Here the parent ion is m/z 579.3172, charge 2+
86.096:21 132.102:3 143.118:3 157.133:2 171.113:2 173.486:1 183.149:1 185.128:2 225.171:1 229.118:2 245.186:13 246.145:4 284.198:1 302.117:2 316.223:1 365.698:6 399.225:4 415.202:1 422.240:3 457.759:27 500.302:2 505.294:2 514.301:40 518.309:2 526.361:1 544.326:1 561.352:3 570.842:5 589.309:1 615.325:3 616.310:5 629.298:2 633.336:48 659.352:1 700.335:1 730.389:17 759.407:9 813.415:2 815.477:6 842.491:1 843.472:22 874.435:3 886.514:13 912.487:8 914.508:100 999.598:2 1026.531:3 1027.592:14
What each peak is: imm. L/I = 86.096, y1 = 132.102, a2 = 143.118, b2 = 171.113, y2-NH3 = 229.118, y2 = 246.145, b3 = 284.198, b4 = 399.225, b7 = 700.335, y7 = 759.407, b8 = 813.415, y8 = 874.435, b9 = 912.487, b10 = 1026.531
Top hit: GLLDPGM(ox)LVNI
ID confidence: 99%
Competing matches: none
Modified residues: oxidation on M7
Matched intensity: 15%
Backbone bonds with an ion: 7 of 10
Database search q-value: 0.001
Protein: Nuclear receptor subfamily 2 group C member 2 (NR2C2, P49116)
Protein positions: 238-248
Precursor neutral mass: 1156.620 Da

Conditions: The sample is from Homo sapiens. Experimental condition: run type: fraction series; strain: SK-N-MC expressing HLA-A*02:01; material: cells; health: Ewing sarcoma; treatment: untreated; extract: HLA class I peptides (bb7.2 immunoprecipitation); fraction: 3. The workflow contained no protease digestion step. Instrument = Orbitrap Fusion.